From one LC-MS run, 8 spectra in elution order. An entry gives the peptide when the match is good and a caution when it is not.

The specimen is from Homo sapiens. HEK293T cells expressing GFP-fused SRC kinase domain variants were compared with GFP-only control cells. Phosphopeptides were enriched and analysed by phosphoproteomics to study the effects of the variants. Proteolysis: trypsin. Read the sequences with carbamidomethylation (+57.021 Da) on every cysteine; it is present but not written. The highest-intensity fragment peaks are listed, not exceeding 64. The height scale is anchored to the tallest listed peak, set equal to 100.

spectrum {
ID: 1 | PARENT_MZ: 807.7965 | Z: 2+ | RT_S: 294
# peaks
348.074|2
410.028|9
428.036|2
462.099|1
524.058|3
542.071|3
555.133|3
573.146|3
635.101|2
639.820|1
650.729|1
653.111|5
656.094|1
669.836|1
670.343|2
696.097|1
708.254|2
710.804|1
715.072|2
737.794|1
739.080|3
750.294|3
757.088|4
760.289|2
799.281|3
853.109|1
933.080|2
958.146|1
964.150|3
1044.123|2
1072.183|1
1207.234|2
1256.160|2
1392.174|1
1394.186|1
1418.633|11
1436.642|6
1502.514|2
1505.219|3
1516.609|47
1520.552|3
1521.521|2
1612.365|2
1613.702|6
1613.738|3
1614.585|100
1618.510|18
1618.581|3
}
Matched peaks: none made
Best hit: unknown

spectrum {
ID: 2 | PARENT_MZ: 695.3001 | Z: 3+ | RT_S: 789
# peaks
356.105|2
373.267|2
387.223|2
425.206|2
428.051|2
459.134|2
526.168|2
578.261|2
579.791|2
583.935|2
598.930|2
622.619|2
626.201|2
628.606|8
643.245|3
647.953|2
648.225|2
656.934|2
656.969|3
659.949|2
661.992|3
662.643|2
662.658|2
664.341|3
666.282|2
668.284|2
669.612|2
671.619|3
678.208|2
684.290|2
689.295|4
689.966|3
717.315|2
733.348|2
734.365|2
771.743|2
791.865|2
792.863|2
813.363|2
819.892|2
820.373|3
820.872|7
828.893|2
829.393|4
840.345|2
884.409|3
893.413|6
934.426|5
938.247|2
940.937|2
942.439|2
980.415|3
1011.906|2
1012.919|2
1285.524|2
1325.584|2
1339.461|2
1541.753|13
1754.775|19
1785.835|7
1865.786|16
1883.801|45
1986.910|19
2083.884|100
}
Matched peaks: none made
Best hit: no confident match

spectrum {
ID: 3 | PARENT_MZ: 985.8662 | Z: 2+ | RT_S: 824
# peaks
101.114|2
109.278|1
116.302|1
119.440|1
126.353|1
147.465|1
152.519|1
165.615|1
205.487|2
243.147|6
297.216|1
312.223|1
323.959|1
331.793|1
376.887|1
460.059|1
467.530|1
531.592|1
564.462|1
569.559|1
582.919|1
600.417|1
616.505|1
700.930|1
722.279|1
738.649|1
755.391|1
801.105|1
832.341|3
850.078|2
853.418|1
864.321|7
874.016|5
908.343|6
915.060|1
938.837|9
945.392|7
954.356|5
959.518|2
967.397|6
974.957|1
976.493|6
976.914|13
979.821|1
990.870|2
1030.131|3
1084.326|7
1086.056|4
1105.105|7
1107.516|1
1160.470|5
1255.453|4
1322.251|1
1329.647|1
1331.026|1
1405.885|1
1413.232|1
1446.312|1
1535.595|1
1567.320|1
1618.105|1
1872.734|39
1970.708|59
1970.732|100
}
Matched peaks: none made
Best hit: not identified

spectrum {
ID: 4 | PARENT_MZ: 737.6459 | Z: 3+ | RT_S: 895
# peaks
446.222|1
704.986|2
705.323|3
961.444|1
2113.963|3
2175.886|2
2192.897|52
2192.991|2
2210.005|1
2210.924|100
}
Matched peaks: 446.222 [y4], 961.444 [y9], 704.986 [parent-H3PO4+++], 2210.924 [parent], 705.323 [parent-H3PO4+++ isotope]
Best hit: QRGS(+79.97)ETGSETHESDLAPSDK - very weak; alternatively QRGSETGS(+79.97)ETHESDLAPSDK - very weak; alternatively QRGSETGSET(+79.97)HESDLAPSDK - very weak; alternatively QRGSET(+79.97)GSETHESDLAPSDK - very weak
Positional isomers that this scan does not fully resolve.

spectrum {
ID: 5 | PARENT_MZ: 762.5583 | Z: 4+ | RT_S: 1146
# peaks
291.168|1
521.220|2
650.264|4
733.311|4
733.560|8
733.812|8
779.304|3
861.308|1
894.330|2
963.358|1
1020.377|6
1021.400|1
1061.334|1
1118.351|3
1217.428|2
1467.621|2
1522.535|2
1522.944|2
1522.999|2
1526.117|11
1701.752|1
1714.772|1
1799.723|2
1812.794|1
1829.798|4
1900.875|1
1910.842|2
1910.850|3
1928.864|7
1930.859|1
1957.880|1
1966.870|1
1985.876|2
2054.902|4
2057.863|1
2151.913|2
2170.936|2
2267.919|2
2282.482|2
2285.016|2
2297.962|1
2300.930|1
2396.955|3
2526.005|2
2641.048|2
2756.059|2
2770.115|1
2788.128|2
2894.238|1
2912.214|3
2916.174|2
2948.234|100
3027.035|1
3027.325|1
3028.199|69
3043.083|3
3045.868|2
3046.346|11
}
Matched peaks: none made
Best hit: unidentified

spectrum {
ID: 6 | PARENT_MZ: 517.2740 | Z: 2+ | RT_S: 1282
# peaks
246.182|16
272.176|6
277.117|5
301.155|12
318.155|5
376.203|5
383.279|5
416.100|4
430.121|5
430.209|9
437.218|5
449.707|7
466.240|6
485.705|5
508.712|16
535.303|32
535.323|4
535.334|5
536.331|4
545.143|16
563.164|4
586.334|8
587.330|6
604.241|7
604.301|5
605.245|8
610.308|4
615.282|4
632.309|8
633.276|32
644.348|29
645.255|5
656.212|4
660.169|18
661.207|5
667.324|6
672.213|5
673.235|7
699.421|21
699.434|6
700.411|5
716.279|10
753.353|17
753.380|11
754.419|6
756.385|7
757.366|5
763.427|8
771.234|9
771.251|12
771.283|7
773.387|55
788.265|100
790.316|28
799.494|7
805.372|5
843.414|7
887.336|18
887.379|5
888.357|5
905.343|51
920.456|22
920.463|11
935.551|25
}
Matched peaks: 644.348 [y5], 773.387 [y6], 920.456 [y7], 632.309 [b5], 615.282 [b5-NH3]
Best hit: LFEQNVQR - moderate

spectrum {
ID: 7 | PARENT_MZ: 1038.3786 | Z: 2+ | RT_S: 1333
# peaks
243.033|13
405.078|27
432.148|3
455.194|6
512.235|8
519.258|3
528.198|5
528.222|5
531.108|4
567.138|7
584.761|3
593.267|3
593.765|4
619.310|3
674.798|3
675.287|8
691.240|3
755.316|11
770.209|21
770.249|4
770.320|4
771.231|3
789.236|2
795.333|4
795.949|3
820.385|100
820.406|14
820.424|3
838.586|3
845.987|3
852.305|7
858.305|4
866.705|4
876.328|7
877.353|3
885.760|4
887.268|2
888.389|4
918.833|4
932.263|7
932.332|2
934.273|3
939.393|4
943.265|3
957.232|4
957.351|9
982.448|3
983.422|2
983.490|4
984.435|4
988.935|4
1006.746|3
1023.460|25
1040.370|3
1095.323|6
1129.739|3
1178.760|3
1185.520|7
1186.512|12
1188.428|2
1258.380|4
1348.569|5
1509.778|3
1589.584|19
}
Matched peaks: none made
Best hit: no confident match

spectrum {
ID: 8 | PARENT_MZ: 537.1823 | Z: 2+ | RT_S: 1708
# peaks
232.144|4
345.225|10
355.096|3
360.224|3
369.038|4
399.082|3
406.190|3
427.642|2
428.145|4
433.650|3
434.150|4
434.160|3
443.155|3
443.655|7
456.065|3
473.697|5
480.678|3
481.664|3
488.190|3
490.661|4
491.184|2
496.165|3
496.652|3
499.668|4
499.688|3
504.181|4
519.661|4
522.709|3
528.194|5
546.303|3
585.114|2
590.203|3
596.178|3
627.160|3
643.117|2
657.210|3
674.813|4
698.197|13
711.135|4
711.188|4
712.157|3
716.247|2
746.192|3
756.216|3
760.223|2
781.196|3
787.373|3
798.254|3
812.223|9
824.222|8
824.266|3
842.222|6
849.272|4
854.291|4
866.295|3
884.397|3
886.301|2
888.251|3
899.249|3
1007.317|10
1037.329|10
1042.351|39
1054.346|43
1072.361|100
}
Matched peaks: none made
Best hit: not identified